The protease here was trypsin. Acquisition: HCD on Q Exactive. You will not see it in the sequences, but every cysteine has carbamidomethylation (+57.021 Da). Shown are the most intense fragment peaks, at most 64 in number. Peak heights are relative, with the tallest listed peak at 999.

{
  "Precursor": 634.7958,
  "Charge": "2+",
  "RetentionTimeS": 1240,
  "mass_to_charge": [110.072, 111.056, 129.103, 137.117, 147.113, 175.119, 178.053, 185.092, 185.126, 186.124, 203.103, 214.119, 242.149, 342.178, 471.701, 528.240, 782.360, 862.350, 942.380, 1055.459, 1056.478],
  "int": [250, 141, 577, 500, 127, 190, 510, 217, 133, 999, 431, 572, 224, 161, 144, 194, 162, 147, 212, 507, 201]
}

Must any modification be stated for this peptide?
Yes, the following: a heavy SILAC label on K6 and a heavy SILAC label on R10.

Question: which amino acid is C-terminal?
Arginine (R).

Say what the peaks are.
mz,ion
185.126,y(1)
242.149,y(2)
782.360,y(6)
942.380,y(7)
471.701,y(7) 2+
1055.459,y(8)
528.240,y(8) 2+
214.119,b(2)
186.124,a(2)

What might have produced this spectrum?
NVICDK[Label:13C(6)15N(2)]CEGR[Label:13C(6)15N(4)]
Reliability: very high
Next best: none close

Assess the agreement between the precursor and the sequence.
The calculated m/z comes out at 634.7957, for an error of +0.2 ppm.

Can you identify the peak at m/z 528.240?
Ion y(8) 2+ is the peak at m/z 528.240: the last 8 residues (ICDKCEGR), charge 2+.

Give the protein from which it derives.
DnaJ homolog subfamily A member 1 (DNAJA1, P31689, Homo sapiens), residues 131 to 140.